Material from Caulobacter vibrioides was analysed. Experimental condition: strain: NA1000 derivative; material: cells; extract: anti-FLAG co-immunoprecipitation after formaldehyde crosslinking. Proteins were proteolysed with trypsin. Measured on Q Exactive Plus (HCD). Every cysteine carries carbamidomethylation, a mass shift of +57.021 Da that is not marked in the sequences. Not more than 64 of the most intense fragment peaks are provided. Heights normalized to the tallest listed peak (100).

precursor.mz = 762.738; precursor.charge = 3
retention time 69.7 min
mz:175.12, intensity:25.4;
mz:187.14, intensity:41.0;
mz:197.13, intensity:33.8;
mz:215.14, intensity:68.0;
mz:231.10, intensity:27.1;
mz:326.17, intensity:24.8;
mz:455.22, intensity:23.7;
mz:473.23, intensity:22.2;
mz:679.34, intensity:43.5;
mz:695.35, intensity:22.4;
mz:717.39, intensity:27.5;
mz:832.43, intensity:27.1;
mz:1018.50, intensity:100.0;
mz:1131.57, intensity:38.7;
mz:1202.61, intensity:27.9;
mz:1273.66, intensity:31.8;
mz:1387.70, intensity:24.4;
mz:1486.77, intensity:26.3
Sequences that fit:
* LTEELTIVNAALWDIEDGKR (confidence 99%)
Formula: C101H164N26O34
Explained intensity: 85%
Bonds covered: 10 of 19
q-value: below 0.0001
Order not shown by the fragments: L1-T2, L5-I7, W13-D14, I15-K19
Peak identities: 175.12 -> y1, 187.14 -> a2, 197.13 -> b2-H2O, 215.14 -> b2, 231.10 -> internal-TE, 326.17 -> b3-H2O, 455.22 -> b4-H2O, 473.23 -> b4, 717.39 -> y6, 1018.50 -> y8, 1131.57 -> y9, 1202.61 -> y10, 1273.66 -> y11, 1387.70 -> y12, 1486.77 -> y13